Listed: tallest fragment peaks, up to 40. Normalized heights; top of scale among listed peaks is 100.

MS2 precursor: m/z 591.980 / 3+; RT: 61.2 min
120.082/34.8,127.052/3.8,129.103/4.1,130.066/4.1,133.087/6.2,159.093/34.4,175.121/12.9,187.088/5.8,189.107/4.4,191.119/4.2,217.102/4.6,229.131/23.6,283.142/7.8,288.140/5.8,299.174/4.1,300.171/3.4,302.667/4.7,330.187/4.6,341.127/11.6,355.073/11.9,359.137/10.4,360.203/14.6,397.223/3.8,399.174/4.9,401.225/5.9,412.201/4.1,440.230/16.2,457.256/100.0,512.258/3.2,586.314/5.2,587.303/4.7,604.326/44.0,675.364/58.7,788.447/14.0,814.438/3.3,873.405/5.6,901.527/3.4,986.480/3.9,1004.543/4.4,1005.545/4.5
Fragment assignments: 120.08: immonium F | 159.09: immonium W | 175.12: y(1) | 229.13: y(4)²⁺ | 283.14: internal-PGQ | 299.17: internal-VQA | 302.67: y(5)²⁺ | 360.20: y(3) | 440.23: y(4)-NH3 | 457.26: y(4) | 587.30: y(5)-NH3 | 604.33: y(5) | 675.36: y(6) | 788.45: y(7) | 873.41: b(7) | 901.53: y(8) | 986.48: b(8)
Best hit: DWVQAIC[Carbamidomethyl]LLAFPGQR, probability 99%
Modified residues: carbamidomethylation on C7 | Calculated mass: 1772.9032 Da | Bonds covered: 7 of 14 | Taxon: Homo sapiens | Stretches of unproven order: D1-C7, G13-Q14

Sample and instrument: Species: Homo sapiens. Tandem mass spectra were obtained by HCD.